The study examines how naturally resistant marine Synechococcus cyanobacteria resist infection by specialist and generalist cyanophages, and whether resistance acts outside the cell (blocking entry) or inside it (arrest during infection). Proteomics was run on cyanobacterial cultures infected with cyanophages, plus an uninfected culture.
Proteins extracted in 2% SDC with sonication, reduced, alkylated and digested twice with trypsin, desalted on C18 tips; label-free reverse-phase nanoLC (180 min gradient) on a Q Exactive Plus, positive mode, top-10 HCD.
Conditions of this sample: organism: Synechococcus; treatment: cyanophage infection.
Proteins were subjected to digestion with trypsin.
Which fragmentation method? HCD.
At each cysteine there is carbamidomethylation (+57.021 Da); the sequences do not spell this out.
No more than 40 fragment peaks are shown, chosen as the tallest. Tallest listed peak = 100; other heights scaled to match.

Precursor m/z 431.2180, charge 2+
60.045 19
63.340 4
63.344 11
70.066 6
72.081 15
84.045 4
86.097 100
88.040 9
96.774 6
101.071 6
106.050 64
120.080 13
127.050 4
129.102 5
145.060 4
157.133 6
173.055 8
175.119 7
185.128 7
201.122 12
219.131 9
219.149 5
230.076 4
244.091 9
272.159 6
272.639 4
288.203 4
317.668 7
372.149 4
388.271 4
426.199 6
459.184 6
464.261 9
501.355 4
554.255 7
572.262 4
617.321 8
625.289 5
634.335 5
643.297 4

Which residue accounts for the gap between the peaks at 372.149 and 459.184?
The residue matching the gap of 87.035 is serine (S), residue mass 87.032.

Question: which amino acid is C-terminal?
S, that is, serine.

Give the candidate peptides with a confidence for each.
DGAQSIALS (near certain, 99%)

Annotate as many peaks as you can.
L/I immonium 86.097, y(1)+ 106.050, S immonium 60.045, y(2)-H2O+ 201.122, b(3)+ 244.091, a(1)+ 88.040, y(2)+ 219.131, b(2)+ 173.055, b(6)-H2O+ 554.255, int. IA 185.128, Q immonium 101.071, int. IA-CO 157.133, b(5)+ 459.184, y(3)-H2O+ 272.159, b(7)-H2O+ 625.289, a(2)+ 145.060, b(4)+ 372.149, b(7)+ 643.297, Q-NH3 immonium 84.045, b(6)+ 572.262

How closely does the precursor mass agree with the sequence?
Error in ppm: -2.9 (calculated m/z 431.2193).

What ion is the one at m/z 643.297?
Assignment for m/z 643.297: b(7)+, i.e. the first 7 residues (DGAQSIA), charge 1+.